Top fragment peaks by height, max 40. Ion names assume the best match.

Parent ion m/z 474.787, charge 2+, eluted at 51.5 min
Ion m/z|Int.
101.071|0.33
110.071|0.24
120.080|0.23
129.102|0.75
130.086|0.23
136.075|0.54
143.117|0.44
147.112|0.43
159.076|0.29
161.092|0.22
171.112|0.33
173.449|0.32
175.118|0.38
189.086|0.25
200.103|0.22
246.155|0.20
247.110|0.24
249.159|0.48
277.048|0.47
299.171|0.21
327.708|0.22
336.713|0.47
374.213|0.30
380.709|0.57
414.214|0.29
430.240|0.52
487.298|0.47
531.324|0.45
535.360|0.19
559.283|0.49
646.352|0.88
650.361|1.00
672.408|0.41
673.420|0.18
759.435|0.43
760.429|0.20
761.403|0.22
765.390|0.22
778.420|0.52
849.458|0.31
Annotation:
| m/z | ion |
|---|---|
| 147.112 | y_1 +K |
| 535.360 | y_4 +FLK |
| 336.713 | y_5^2+ +H |
| 414.214 | b_3 +YLH |
| 129.102 | y_1-H2O |
| 130.086 | y_1-NH3 |
| 249.159 | a_2 |
| 110.071 | H immonium |
| 120.080 | F immonium |
| 136.075 | Y immonium |
Rank 1: YLHFLKK (95%)
Modifications: none
Monoisotopic mass: 947.5593 Da
Cleavages seen: 3 of 6
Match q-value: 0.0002
Residues the ladder does not order: Y1-L2, F4-K6
Another precursor seems to contribute: VAQYLQAR (2+, m/z 474.77): b_2 171.112, y_1 175.118, y_2 246.155, b_3 299.171, y_3 374.213, y_4 487.298, y_5 650.361, y_6 778.420, y_7 849.458

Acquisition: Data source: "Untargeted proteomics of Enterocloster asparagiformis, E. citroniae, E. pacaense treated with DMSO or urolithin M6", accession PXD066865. Sample conditions: material: cell lysate; treatment: vehicle (DMSO); time: 4 h. For digestion, trypsin was used. MS/MS acquired on Orbitrap Fusion.